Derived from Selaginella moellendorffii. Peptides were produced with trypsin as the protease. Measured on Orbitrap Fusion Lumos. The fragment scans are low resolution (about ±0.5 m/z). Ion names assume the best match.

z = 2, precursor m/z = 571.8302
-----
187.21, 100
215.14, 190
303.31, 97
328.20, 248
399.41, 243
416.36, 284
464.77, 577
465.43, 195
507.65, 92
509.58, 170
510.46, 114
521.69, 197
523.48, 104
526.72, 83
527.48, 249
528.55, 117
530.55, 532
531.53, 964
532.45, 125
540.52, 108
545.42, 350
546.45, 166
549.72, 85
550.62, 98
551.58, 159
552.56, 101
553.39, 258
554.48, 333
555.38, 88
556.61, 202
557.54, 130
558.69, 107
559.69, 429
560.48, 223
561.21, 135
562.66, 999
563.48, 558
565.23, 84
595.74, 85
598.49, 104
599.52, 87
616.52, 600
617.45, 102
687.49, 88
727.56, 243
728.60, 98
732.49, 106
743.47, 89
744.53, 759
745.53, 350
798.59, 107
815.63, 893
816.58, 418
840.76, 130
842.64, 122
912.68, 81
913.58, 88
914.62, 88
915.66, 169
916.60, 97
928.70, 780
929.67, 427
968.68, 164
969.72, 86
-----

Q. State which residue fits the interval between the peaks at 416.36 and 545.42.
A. The separation is 129.06, consistent with glutamate (E) at residue mass 129.04.

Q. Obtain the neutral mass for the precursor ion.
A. Taking the proton mass 1.00728 off the m/z and then multiplying by 2 gives 1141.646 Da.

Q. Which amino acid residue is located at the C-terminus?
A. R = arginine.

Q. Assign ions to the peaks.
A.
mz,ion
303.31,y2 +QR
416.36,y3 +L
545.42,y4 +E
616.52,y5 +A
744.53,y6 +Q
815.63,y7 +A
928.70,y8 +L
464.77,y8++
521.69,y9++ +L
215.14,b2 +TL
399.41,b4 +LA
527.48,b5 +Q
598.49,b6 +A
727.56,b7 +E
840.76,b8 +L
968.68,b9 +Q
798.59,y7-NH3
187.21,a2
562.66,prec-H2O++
528.55,b5 M+1
546.45,y4 M+1
617.45,y5 M+1
728.60,b7 M+1
745.53,y6 M+1
816.58,y7 M+1
929.67,y8 M+1
969.72,b9 M+1

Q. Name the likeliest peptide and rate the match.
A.
#1 TLLAQAELQR, 0.99

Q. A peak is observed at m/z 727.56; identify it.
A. Assignment for m/z 727.56: b7, i.e. the first 7 residues (TLLAQAE), charge 1+.